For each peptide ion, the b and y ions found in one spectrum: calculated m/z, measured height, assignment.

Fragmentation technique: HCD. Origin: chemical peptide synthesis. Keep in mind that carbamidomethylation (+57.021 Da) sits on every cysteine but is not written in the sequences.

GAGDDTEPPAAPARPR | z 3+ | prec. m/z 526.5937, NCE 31
129.066 <8> "b2"
186.087 <4> "b3"
272.172 <1> "y2"
301.114 <3> "b4"
334.204 <1> "y6++"
416.141 <2> "b5"
418.248 <13> "y8++"
466.775 <100> "y9++"
531.296 <11> "y10++"
581.820 <21> "y11++"
596.363 <4> "y5"
639.333 <19> "y12++"
667.400 <1> "y6"
696.847 <8> "y13++"
725.358 <25> "y14++"
738.437 <2> "y7"
835.490 <3> "y8"
932.542 <2> "y9"

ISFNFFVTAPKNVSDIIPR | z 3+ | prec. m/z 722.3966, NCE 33
175.119 <9> "y1"
201.123 <30> "b2"
272.172 <26> "y2"
348.192 <6> "b3"
385.256 <8> "y3"
462.235 <2> "b4"
498.340 <44> "y4"
521.306 <4> "y9++"
569.833 <50> "y10++"
605.351 <16> "y11++"
609.303 <6> "b5"
613.367 <9> "y5"
655.875 <30> "y12++"
700.399 <30> "y6"
705.409 <31> "y13++"
756.372 <2> "b6"
778.943 <50> "y14++"
799.467 <11> "y7"
852.478 <38> "y15++"
909.499 <33> "y16++"
913.510 <30> "y8"
983.033 <34> "y17++"
1026.549 <51> "y18++"
1041.605 <8> "y9"
1138.658 <100> "y10"
1209.695 <23> "y11"
1310.743 <49> "y12"
1409.811 <18> "y13"
1556.880 <5> "y14"

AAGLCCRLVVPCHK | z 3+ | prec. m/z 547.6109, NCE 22
143.081 <18> "b2"
147.113 <2> "y1"
200.103 <6> "b3"
271.131 <2> "y4++"
313.187 <3> "b4"
320.665 <1> "y5++"
395.178 <2> "b7++"
451.720 <9> "b8++"
501.255 <10> "b9++"
550.789 <5> "b10++"
584.808 <7> "y9++"
640.324 <12> "y5"
664.823 <40> "y10++"
721.365 <10> "y11++"
739.392 <4> "y6"
749.876 <100> "y12++"
785.394 <10> "y13++"
902.434 <2> "b8"

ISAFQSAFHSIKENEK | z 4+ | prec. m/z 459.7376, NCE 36
147.113 <66> "y1"
201.123 <50> "b2"
254.145 <32> "y6+++"
272.160 <7> "b3"
324.172 <4> "y5++"
390.198 <34> "y3"
419.229 <7> "b4"
424.230 <7> "y7++"
492.759 <60> "y8++"
519.241 <44> "y4"
566.293 <23> "y9++"
601.812 <16> "y10++"
645.328 <81> "y11++"
647.336 <41> "y5"
760.420 <31> "y6"
782.891 <19> "y13++"
847.452 <100> "y7"
984.511 <42> "y8"
1131.579 <11> "y9"
1289.648 <14> "y11"

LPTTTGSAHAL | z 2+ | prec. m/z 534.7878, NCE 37
132.102 <12> "y1"
203.139 <19> "y2"
211.144 <47> "b2"
312.192 <12> "b3"
328.672 <3> "y7++"
340.198 <92> "y3"
411.235 <18> "y4"
433.722 <17> "b9++"
469.241 <27> "b10++"
478.246 <71> "y10++"
498.267 <17> "y5"
555.289 <52> "y6"
656.336 <79> "y7"
729.378 <10> "b8"
757.384 <91> "y8"
858.432 <100> "y9"
937.474 <4> "b10"
955.484 <23> "y10"

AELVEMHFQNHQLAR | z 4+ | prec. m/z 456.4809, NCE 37
175.119 <64> "y1"
201.087 <89> "b2"
246.156 <29> "y2"
312.682 <17> "y5++"
314.171 <6> "b3"
359.240 <57> "y3"
369.704 <7> "y6++"
384.200 <11> "y9+++"
427.880 <4> "y10+++"
433.733 <5> "y7++"
487.299 <81> "y4"
507.267 <40> "y8++"
575.797 <79> "y9++"
624.358 <42> "y5"
641.317 <27> "y10++"
705.838 <18> "y11++"
738.401 <52> "y6"
755.373 <11> "y12++"
866.459 <82> "y7"
1013.528 <100> "y8"
1150.586 <15> "y9"

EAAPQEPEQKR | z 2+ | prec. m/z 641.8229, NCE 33
175.119 <6> "y1"
201.087 <14> "b2"
272.124 <4> "b3"
303.214 <2> "y2"
329.188 <2> "y5++"
431.272 <3> "y3"
457.738 <4> "y7++"
506.265 <100> "y8++"
541.783 <18> "y9++"
560.315 <1> "y4"
577.302 <2> "y10++"
626.278 <2> "b6"
657.368 <49> "y5"
786.410 <24> "y6"
914.469 <13> "y7"
1011.522 <38> "y8"
1082.559 <2> "y9"

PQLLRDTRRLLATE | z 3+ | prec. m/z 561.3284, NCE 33
148.060 <4> "y1"
226.119 <2> "b2"
249.108 <3> "y2"
480.285 <100> "y8++"
723.415 <36> "b6"
792.963 <1> "y13++"